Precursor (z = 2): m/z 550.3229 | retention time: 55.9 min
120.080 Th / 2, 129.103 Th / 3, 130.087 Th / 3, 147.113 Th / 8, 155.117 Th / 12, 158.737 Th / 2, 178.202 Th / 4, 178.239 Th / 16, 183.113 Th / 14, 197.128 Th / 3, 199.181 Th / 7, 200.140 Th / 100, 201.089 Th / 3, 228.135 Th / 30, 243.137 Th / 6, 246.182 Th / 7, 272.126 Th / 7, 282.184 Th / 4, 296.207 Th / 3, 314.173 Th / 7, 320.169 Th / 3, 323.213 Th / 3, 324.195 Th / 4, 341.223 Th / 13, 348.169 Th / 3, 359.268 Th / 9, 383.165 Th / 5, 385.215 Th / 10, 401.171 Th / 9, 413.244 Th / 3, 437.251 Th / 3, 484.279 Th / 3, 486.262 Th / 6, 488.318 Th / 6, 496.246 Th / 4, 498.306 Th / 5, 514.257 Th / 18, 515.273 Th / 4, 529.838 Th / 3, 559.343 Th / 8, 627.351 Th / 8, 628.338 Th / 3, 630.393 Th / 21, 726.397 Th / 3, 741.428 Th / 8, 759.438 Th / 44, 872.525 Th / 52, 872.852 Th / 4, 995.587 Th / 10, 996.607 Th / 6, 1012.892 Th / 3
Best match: NLLEAAELVK
Match probability: 0.99
Next best: none
PTMs: none | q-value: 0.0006 | Termini: one end was not made by the enzyme
Assigned peaks:
120.080 Th / 2 ?, 129.103 Th / 3 y1-H2O, 130.087 Th / 3 y1-NH3, 147.113 Th / 8 y1, 155.117 Th / 12 ?, 158.737 Th / 2 ?, 178.202 Th / 4 ?, 178.239 Th / 16 ?, 183.113 Th / 14 ?, 197.128 Th / 3 ?, 199.181 Th / 7 ?, 200.140 Th / 100 a2, 201.089 Th / 3 int EA, 228.135 Th / 30 b2, 243.137 Th / 6 int LE, 246.182 Th / 7 y2, 272.126 Th / 7 int EAA, 282.184 Th / 4 ?, 296.207 Th / 3 ?, 314.173 Th / 7 int LEA, 320.169 Th / 3 ?, 323.213 Th / 3 b3-H2O, 324.195 Th / 4 b3-NH3, 341.223 Th / 13 b3, 348.169 Th / 3 ?, 359.268 Th / 9 y3, 383.165 Th / 5 ?, 385.215 Th / 10 ?, 401.171 Th / 9 int EAAE, 413.244 Th / 3 int AELV, 437.251 Th / 3 ?, 484.279 Th / 3 ?, 486.262 Th / 6 ?, 488.318 Th / 6 y4, 496.246 Th / 4 ?, 498.306 Th / 5 ?, 514.257 Th / 18 ?, 515.273 Th / 4 ?, 529.838 Th / 3 ?, 559.343 Th / 8 y5, 627.351 Th / 8 ?, 628.338 Th / 3 ?, 630.393 Th / 21 y6, 726.397 Th / 3 ?, 741.428 Th / 8 y7-H2O, 759.438 Th / 44 y7, 872.525 Th / 52 y8, 872.852 Th / 4 ?, 995.587 Th / 10 ?, 996.607 Th / 6 ?, 1012.892 Th / 3 ?

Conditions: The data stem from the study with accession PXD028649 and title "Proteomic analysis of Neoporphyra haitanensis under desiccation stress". The sample comes from Pyropia haitanensis. Cleaved with trypsin. Acquisition details: instrument Orbitrap Fusion Lumos, fragmentation HCD.